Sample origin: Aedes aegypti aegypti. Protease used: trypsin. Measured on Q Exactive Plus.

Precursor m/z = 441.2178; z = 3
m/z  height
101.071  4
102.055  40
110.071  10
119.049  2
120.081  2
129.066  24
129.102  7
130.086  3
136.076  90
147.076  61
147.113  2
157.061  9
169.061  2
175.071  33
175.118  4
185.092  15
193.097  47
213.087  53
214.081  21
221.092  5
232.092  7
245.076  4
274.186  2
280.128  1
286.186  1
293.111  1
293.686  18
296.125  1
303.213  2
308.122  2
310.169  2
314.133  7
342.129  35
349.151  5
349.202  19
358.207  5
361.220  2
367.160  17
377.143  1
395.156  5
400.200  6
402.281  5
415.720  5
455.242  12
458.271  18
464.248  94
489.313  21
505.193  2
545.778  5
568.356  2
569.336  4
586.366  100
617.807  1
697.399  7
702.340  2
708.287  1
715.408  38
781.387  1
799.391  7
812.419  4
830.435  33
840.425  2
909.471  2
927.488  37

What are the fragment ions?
{"147.113": "y1+", "303.213": "y2+", "402.281": "y3+", "489.313": "y4+", "586.366": "y5+", "293.686": "y5++", "715.408": "y6+", "358.207": "y6++", "830.435": "y7+", "415.720": "y7++", "927.488": "y8+", "464.248": "y8++", "545.778": "y9++", "617.807": "y11++", "175.071": "b2+", "232.092": "b3+", "395.156": "b4+", "129.102": "y1-H2O+", "130.086": "y1-NH3+", "286.186": "y2-NH3+", "568.356": "y5-H2O+", "569.336": "y5-NH3+", "697.399": "y6-H2O+", "349.202": "y6-H2O++", "812.419": "y7-H2O+", "909.471": "y8-H2O+", "455.242": "y8-H2O++", "157.061": "b2-H2O+", "214.081": "b3-H2O+", "377.143": "b4-H2O+", "147.076": "a2+", "367.160": "a4+", "185.092": "int PS", "193.097": "int GY-CO", "213.087": "int PD", "221.092": "int GY", "245.076": "int DE", "296.125": "int EPS-H2O", "308.122": "int SGY", "314.133": "int EPS", "342.129": "int PDE", "505.193": "int YPDE", "102.055": "imm(E)", "136.076": "imm(Y)"}

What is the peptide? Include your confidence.
SSGYPDEPSVRK [0.99]

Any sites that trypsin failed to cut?
missed=1; after R11.

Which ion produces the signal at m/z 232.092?
The peak at m/z 232.092 is b3+: the first 3 residues (SSG), charge 1+.